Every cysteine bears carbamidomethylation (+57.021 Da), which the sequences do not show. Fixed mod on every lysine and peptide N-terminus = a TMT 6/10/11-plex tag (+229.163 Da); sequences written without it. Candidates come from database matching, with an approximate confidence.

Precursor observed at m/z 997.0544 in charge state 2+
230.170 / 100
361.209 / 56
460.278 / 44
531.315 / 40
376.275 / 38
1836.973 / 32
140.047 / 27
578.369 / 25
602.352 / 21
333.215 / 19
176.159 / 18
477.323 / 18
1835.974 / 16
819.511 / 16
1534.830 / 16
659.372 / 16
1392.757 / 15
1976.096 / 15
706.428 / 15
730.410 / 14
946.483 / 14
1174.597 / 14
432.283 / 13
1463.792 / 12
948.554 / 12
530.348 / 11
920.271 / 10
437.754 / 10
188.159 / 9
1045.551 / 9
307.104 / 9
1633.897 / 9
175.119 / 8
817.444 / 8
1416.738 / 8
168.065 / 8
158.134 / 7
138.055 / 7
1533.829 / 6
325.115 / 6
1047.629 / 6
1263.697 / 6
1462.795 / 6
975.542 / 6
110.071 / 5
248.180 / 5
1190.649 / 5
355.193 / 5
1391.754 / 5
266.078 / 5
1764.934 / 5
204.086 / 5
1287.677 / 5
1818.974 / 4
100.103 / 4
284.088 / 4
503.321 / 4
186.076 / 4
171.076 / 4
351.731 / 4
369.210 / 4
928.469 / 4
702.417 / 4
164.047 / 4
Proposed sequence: MVAAGASEVELQTTK
Estimated confidence: 99%
PTMs: only the fixed ones | Formula: C80[13C]8H151N19[15N]2O28S | Cleavages seen: 14 of 14 | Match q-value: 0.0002 | Protein: Bleomycin hydrolase (NEMVEDRAFT_v1g86594, A7RM23) | Position in protein: 198-212 | Protein's organism: Nematostella vectensis | Observed mass: 1992.094 Da | Residues the ladder does not order: none
Peak assignments: 376.28 (y1); 477.32 (y2); 578.37 (y3); 706.43 (y4); 819.51 (y5); 948.55 (y6); 1047.63 (y7); 1263.70 (y9); 1391.75 (y11); 1462.80 (y12); 1533.83 (y13); 361.21 (b1); 460.28 (b2); 531.32 (b3); 602.35 (b4); 659.37 (b5); 730.41 (b6); 817.44 (b7); 946.48 (b8); 1045.55 (b9); 1174.60 (b10); 1287.68 (b11); 928.47 (b8-H2O); 333.22 (a1); 432.28 (a2); 503.32 (a3); 702.42 (a6); 230.17 (cleaved tag)

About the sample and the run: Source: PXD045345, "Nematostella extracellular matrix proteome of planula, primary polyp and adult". The sample was taken from Nematostella vectensis. Sample conditions: material: decellularized mesoglea (extracellular matrix). Protein cleavage by trypsin. The data come from Q Exactive.